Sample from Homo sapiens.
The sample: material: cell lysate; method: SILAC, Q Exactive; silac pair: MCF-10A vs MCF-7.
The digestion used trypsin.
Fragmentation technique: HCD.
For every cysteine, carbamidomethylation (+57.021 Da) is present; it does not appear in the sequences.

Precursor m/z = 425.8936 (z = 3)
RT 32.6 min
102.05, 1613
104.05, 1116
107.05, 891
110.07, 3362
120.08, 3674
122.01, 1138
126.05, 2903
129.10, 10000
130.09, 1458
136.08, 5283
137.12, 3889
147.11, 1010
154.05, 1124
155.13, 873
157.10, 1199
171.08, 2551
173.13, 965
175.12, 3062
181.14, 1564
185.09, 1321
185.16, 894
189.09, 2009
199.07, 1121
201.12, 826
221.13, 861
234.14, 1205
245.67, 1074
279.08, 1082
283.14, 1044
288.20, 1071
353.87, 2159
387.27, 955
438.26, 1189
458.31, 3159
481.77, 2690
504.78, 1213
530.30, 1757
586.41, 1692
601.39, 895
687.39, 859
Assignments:
| m/z | ion |
|---|---|
| 102.05 | a1 |
| 104.05 | imm(M) |
| 175.12 | y1 |
| 189.09 | a2 |
| 199.07 | b2-H2O |
| 288.20 | y2 |
| 353.87 | y10+++ |
| 387.27 | y3 |
| 438.26 | y8++ |
| 458.31 | y4 |
| 481.77 | y9++ |
| 530.30 | y10++ |
ID: ESPSGTMKAVLR
Estimated probability: 99%
Could also be: none
Modifications: none; Mass error: -4.9 ppm; Intensity explained: 29%; Bonds covered: 7 of 11; Species: Homo sapiens